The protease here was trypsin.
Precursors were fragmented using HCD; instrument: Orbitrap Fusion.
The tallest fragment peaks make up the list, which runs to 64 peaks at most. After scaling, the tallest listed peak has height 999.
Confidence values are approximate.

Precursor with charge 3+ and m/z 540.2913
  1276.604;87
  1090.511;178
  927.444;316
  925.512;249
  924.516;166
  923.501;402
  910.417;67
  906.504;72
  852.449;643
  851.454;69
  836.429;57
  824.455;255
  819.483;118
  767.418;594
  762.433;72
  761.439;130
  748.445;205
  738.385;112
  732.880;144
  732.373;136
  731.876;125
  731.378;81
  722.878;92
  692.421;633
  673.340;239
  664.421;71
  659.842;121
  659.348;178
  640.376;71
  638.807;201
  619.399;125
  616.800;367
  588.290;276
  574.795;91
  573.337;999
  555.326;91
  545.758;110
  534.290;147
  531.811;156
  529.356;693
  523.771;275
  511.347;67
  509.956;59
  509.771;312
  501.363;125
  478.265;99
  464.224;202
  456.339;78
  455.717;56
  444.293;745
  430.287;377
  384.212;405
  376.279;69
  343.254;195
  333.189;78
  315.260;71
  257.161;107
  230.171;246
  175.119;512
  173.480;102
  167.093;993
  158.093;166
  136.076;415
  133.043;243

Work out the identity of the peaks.
- y1 +R, 175.119
- y4 +GLV, 444.293
- y5 +E, 573.337
- y6 +H[Carbamidomethyl], 767.418
- y6^2, 384.212
- y7 +C[Carbamidomethyl], 927.444
- y7^2, 464.224
- y8 +Y, 1090.511
- y8^2, 545.758
- y10 +SV, 1276.604
- y10^2, 638.807
- b1 +[TMT6plex]-I, 343.254
- b2 +S, 430.287
- b3 +V, 529.356
- b4 +Y, 692.421
- b5 +C[Carbamidomethyl], 852.449
- b6^2 +H[Carbamidomethyl], 523.771
- b7^2 +E, 588.290
- b8^2 +G, 616.800
- b9^2 +L, 673.340
- b10^2 +V, 722.878
- y1-17, 158.093
- y2-17, 257.161
- y5-18, 555.326
- y7-17, 910.417
- y7-17^2, 455.717
- b3-18, 511.347
- a1, 315.260
- a3, 501.363
- a4, 664.421
- a5, 824.455
- precursor-18^3, 534.290
- immonium C(cam), 133.043
- immonium Y, 136.076
- whole tag, 230.171

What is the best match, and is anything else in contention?
[TMT6plex]-ISVYC[Carbamidomethyl]H[Carbamidomethyl]EGLVR 90%

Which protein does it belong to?
Ion transport domain-containing protein (CHLRE_10g434600v5, A0A2K3DA34), residues 267 to 277.

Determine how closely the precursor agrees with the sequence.
Theoretical m/z = 540.2906, thus error = +1.3 ppm.

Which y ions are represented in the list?
y1, y4, y5, y6, y7, y8 and y10.